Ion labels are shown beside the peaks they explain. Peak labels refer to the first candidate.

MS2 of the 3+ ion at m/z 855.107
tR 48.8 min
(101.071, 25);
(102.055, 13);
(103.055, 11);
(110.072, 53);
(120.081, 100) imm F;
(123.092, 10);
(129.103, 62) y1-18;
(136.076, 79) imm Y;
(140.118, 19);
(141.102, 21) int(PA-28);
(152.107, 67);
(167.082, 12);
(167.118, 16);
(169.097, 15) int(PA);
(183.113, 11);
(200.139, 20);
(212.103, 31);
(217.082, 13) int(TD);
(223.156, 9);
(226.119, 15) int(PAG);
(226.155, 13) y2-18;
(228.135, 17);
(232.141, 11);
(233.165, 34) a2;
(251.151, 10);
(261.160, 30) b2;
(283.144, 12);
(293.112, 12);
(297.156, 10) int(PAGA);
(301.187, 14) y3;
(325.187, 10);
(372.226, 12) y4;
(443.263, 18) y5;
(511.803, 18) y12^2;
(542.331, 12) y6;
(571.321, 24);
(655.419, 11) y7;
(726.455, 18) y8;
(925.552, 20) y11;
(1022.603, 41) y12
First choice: LFIDNFDK(+68.03)YTDTPAGAALVAAGPK
Confidence: 0.90
PTMs: crotonylation on K8 | Monoisotopic mass: 2562.3006 Da | Matched intensity: 59% | Bond coverage: 9 of 23 | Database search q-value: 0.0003 | Protein match: Phosphoenolpyruvate carboxykinase (ATP) (pckA, Q8X733) | Stretches of unproven order: L1-F2, I3-T12, A14-A16, G22-K24

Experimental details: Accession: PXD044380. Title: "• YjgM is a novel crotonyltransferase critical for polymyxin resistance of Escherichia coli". Sample from Escherichia coli. Whole-cell protein digested with trypsin; crotonyl-lysine peptides enriched with anti-crotonyl resin; nanoLC on a 15 cm C18 column with a 40 min gradient; NSI Q Exactive Plus MS/MS. Conditions of this sample: material: whole-cell protein; genotype: wild type; extract: crotonyl-lysine peptide enrichment. enzyme=trypsin. Fragmentation technique: HCD.